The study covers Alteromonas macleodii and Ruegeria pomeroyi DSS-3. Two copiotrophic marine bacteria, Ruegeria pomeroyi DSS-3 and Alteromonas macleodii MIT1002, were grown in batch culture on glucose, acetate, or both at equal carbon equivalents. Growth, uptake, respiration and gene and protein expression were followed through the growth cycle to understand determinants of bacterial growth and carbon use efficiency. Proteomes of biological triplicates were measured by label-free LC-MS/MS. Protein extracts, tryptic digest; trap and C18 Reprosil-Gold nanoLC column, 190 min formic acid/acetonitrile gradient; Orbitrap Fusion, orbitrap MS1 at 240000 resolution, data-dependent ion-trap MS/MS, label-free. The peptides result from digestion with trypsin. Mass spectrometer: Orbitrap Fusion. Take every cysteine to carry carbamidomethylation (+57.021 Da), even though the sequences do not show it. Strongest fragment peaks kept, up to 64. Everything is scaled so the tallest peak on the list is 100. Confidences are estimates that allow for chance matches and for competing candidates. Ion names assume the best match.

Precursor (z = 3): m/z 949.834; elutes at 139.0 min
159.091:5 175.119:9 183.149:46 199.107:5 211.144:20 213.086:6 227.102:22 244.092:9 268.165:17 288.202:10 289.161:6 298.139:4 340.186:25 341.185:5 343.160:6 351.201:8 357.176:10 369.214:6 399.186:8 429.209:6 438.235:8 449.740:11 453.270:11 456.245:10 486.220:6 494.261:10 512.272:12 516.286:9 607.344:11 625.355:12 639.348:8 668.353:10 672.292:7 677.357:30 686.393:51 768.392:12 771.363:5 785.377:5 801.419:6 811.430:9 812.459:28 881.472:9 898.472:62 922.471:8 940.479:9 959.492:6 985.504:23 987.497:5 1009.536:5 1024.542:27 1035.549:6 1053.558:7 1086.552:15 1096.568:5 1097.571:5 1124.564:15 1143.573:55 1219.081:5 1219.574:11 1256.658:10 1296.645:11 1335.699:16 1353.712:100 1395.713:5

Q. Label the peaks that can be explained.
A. W immonium at 159.091; y1 at 175.119; int PI-CO at 183.149; int PE-CO at 199.107; int PI at 211.144; int PD at 213.086; int PE at 227.102; int GAD at 244.092; int PIG at 268.165; y2 at 289.161; int APE at 298.139; int PEI at 340.186; int GADV at 343.160; int LGAD at 357.176; int PIGT at 369.214; b4 at 399.186; int LWE at 429.209; y8 2+ at 449.740; int PEIL at 453.270; int PIGTS at 456.245; b5-H2O at 494.261; b5 at 512.272; y4 at 516.286; b6-H2O at 607.344; b6 at 625.355; int PEILW at 639.348; y13-H2O 2+ at 668.353; y13 2+ at 677.357; y6 at 686.393; int PEILWE at 768.392; y7 at 801.419; b7 at 811.430; y8 at 898.472; b8-H2O at 922.471; b8 at 940.479; y9 at 985.504; b9-H2O at 1035.549; b9 at 1053.558; y10 at 1086.552; y11 at 1143.573; y12 at 1256.658; b12 at 1296.645; y13-H2O at 1335.699; y13 at 1353.712; b13 at 1395.713

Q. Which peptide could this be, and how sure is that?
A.
#1 TAPEILWELGADVVPIGTSPDGLNINR - very high, 99%